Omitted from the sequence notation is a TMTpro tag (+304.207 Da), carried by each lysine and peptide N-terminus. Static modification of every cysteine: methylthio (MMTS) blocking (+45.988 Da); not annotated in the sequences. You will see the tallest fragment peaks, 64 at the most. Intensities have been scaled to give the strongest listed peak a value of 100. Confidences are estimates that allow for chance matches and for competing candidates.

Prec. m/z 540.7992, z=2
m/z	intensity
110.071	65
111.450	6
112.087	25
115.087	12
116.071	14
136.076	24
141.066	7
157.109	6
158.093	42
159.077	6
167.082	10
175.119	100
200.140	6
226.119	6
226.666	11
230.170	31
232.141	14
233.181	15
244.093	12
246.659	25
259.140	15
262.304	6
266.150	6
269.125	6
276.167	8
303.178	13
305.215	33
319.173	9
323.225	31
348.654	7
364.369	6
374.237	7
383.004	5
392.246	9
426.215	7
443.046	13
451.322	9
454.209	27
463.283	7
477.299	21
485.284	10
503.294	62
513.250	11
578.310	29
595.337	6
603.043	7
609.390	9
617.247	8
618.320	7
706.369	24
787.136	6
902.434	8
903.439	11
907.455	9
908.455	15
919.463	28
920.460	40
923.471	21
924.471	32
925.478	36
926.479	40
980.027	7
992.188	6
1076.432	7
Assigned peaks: 112.087 imm(R-NH3); 157.109 y1-H2O+; 158.093 y1-NH3+; 175.119 y1+; 259.140 y2-NH3+; 276.167 y2+; 305.215 tag ion; 392.246 b1+; 463.283 b2+; 485.284 y4-H2O+; 503.294 y4+; 578.310 b3+; 618.320 y5+; 706.369 b4+
Best hit: SADQVTR
Estimated probability: 99%
Other candidates: none found
Modifications: only the fixed ones | Chemical formula: C38[13C]7H78N12[15N]2O16 | Calculated monoisotopic mass: 1079.5896 Da | Precursor error: -5.3 ppm | Bond coverage: 6 of 6 | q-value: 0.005 | Organism: Homo sapiens | Measured neutral mass: 1079.584 Da | Peptide ends: one end was not made by the enzyme | Order not fixed by the main ion series: none

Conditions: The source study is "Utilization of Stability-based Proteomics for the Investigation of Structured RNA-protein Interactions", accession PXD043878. This one is from Homo sapiens. Sample conditions: strain: LNCaP; material: nuclear lysate. Protease for the digest: trypsin. Peptides were fragmented with HCD and the spectra were recorded on Orbitrap Exploris 480.